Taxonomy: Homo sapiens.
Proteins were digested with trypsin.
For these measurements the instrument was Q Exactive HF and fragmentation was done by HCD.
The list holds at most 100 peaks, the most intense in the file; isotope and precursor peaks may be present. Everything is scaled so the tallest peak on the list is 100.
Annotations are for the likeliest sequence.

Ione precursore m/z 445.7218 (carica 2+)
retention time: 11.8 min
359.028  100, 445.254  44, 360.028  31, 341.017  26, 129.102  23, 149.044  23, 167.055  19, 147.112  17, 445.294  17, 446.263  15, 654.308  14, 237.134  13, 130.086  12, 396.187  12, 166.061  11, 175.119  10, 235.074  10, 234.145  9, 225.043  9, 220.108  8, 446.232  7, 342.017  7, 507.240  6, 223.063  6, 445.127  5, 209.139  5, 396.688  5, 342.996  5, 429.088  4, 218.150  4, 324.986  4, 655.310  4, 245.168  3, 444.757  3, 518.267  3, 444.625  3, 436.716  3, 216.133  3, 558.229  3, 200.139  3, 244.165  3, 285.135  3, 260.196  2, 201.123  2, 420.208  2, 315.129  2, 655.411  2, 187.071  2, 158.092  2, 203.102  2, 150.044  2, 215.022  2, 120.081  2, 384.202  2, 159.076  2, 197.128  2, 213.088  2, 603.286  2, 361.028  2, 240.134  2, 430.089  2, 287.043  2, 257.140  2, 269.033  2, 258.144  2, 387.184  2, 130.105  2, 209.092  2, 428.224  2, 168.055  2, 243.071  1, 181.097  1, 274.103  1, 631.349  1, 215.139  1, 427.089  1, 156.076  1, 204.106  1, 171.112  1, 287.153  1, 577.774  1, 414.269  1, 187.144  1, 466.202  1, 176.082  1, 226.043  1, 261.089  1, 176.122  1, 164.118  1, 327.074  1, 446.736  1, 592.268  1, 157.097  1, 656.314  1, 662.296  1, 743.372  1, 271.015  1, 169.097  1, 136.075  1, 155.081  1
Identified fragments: 147.112 is y1, 234.145 is y2, 420.208 is y4, 507.240 is y5, 654.308 is y6, 396.187 is y7++, 237.134 is b2, 384.202 is b3, 129.102 is y1-H2O, 130.086 is y1-NH3, 216.133 is y2-H2O, 387.184 is y7-H2O++, 209.139 is a2, 436.716 is parent-H2O++, 274.103 is int SGE, 120.081 is immonium F, 130.105 is y1-H2O iso1, 396.688 is y7++ iso1, 655.310 is y6 iso1, 656.314 is y6 iso2
Top hit: VHFSGESK
Confidence in the match: confident, 99%
Not ruled out: none
Theoretical neutral mass: 889.4294 Da
Precursor error: -0.4 ppm
Protein match: Serine/threonine-protein kinase Nek2 (NEK2, P51955)
Position in protein: 384-391
Organism: Homo sapiens
Stretches of unproven order: G5-E6